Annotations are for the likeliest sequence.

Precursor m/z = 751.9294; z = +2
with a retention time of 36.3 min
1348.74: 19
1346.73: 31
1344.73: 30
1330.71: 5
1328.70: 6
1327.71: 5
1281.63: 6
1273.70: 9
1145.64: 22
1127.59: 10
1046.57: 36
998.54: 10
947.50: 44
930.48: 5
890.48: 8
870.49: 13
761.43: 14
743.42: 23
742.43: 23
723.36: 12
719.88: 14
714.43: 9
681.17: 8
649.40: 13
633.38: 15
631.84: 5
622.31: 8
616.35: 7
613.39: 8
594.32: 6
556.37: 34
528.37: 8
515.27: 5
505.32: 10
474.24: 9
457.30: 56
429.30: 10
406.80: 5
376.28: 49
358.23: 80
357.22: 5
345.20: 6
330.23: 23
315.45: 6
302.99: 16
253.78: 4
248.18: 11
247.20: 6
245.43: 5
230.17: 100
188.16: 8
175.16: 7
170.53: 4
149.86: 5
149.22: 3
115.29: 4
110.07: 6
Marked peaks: intact tag (230.17) | a1 (330.23) | b1 (358.23) | y1 (376.28) | a2 (429.30) | b2 (457.30) | y2 (505.32) | y7-NH3²⁺ (515.27) | a3 (528.37) | b3 (556.37) | b4 (613.39) | y3-NH3 (616.35) | y3 (633.38) | a5 (714.43) | b5 (742.43) | parent-NH3²⁺ (743.42) | y4 (761.43) | b6 (870.49) | y5 (890.48) | y6-NH3 (930.48) | y6 (947.50) | b7 (998.54) | y7 (1046.57) | b8 (1127.59) | y8 (1145.64)
Likeliest peptide: [+229.1629]-QVVGEQQEK[+229.1629] (confidence 99%)
Modified residues: a TMT 6/10/11-plex tag on the N-terminus and a TMT 6/10/11-plex tag on K9; Matched intensity: 68%; Bonds covered: 8 of 8; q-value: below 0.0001; Organism: Equus caballus; Precursor neutral mass: 1501.844 Da; Order not shown by the fragments: none

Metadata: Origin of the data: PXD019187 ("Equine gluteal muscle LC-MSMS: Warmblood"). The specimen is from Equus caballus. Recorded for this sample: strain: Warmblood; material: gluteus medius muscle; mixed groups: myofibrillar myopathy and control horses in one TMT10 set; extract: RIPA buffer protein extract, tryptic peptides. Peptides were produced with trypsin as the protease. The peptides were measured on Q Exactive HF.